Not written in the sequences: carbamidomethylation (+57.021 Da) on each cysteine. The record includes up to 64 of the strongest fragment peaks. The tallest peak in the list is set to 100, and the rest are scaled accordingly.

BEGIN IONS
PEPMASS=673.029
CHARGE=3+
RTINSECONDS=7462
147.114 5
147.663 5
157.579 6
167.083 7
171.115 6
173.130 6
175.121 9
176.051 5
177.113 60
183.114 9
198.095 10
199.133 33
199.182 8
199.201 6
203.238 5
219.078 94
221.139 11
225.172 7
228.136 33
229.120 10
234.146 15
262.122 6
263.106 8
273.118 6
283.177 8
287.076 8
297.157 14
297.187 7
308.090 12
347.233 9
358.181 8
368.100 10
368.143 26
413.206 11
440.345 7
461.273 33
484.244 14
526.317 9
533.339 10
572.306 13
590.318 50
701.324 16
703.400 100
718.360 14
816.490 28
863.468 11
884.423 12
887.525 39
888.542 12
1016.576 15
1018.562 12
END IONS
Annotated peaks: 147.114: y1 +K, 234.146: y2 +S, 347.233: y3 +L, 461.273: y4 +N, 590.318: y5 +E, 703.400: y6 +I, 816.490: y7 +I, 887.525: y8 +A, 1016.576: y9 +E, 228.136: b2 +IN, 718.360: b7, 572.306: y5-18, 297.157: b3-18, 701.324: b7-17, 884.423: b9-18, 229.120: internal-VE, 262.122: internal-FN, 413.206: internal-PSVE, 484.244: internal-PSVEA
Potential peptides: {"INSAFNAPSVEAIIENLSK": "99%"}
Modified residues: none
Elemental formula: C89H145N23O30
Share of listed intensity explained: 50%
Cleavages seen: 11 of 18
From protein: 3-hydroxyisobutyryl-CoA hydrolase, mitochondrial (IscW_ISCW010016, B7Q288)
Neutral mass: 2016.065 Da
Residues the ladder does not order: I1-N2, S3-A7, P8-V10

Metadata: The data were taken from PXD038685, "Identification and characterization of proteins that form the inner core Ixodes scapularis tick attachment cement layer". Species in the dataset: Ixodes scapularis and Oryctolagus cuniculus. Experimental condition: extract: urea protein extract, trypsin digest. Digestion of the proteins employed trypsin. Tandem mass spectra were obtained on Q Exactive HF.